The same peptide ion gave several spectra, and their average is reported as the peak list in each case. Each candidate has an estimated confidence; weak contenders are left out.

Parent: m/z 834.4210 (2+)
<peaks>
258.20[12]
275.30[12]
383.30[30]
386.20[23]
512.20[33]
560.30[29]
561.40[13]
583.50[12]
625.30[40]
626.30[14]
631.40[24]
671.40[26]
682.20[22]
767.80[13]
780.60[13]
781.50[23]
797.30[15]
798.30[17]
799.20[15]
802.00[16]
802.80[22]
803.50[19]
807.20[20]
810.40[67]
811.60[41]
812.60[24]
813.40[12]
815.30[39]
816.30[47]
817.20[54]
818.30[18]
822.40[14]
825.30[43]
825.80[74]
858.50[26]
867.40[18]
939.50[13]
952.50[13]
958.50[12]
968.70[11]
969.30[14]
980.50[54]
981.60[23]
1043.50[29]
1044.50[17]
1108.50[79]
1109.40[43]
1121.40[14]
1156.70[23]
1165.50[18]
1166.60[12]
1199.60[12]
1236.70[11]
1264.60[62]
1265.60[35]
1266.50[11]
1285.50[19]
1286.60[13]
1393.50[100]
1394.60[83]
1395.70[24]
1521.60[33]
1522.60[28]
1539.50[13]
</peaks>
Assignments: 275.30 -> y2+ +QK, 560.30 -> y5+ +GVE, 858.50 -> y8+ +GLQ, 1043.50 -> y10+ +GQ, 1156.70 -> y11+ +L, 383.30 -> b3+ +Q[Gln->pyro-Glu]RD, 512.20 -> b4+ +E, 625.30 -> b5+ +L, 682.20 -> b6+ +G, 810.40 -> b7+ +Q, 867.40 -> b8+ +G, 980.50 -> b9+ +L, 1108.50 -> b10+ +Q, 1165.50 -> b11+ +G, 583.50 -> b11++, 1264.60 -> b12+ +V, 1521.60 -> b14+ +EQ, 258.20 -> y2-NH3+, 386.20 -> y3-H2O+, 671.40 -> y6-NH3+, 952.50 -> a9+, 825.80 -> precursor-H2O++, 561.40 -> y5+ iso1, 626.30 -> b5+ iso1, 811.60 -> b7+ iso1, 981.60 -> b9+ iso1, 1044.50 -> y10+ iso1, 1109.40 -> b10+ iso1, 1166.60 -> b11+ iso1, 1265.60 -> b12+ iso1, 1522.60 -> b14+ iso1
Match: Q[Gln->pyro-Glu]RDELGQGLQGVEQK
P(correct): 99%
Elemental formula: C69H114N22O26
Calculated monoisotopic mass: 1666.8275 Da
Matched intensity: 55%
Cleavages seen: 12 of 14

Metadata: Species sampled: Rattus norvegicus. How were the ions fragmented? By CID. Fragment masses are of low resolution, good to about 0.5 m/z.